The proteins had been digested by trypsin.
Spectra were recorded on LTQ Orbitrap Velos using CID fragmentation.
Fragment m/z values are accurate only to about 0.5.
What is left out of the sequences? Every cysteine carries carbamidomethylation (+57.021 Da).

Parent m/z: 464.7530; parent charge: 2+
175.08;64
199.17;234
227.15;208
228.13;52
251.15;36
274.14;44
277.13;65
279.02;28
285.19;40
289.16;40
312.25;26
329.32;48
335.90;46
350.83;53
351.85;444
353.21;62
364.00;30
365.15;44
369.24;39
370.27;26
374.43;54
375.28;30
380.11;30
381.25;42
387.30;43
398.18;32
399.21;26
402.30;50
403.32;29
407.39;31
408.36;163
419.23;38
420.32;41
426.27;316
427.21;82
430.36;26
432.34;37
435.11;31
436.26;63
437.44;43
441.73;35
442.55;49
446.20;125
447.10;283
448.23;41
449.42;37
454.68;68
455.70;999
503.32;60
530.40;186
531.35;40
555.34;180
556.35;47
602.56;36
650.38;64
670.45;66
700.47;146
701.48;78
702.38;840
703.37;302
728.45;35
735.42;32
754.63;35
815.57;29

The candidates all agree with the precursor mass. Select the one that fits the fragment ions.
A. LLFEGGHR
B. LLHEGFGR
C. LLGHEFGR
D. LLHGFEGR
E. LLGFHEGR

Answer: A
b and y ion matches: 13 for A, 9 for B, 7 for C, 8 for D and 7 for E.

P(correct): 99%
Peak annotations:
- precursor-H2O^2, 455.70
- y6, 702.38
- y6^2, 351.85
- y4, 426.27
- y6 isotope, 703.37
- a2, 199.17
- b2, 227.15
- y5, 555.34
- y7^2, 408.36
- y4 isotope, 427.21
- y1, 175.08
- b4, 503.32
- b3, 374.43
- y5 isotope, 556.35
- y3, 369.24
- y2, 312.25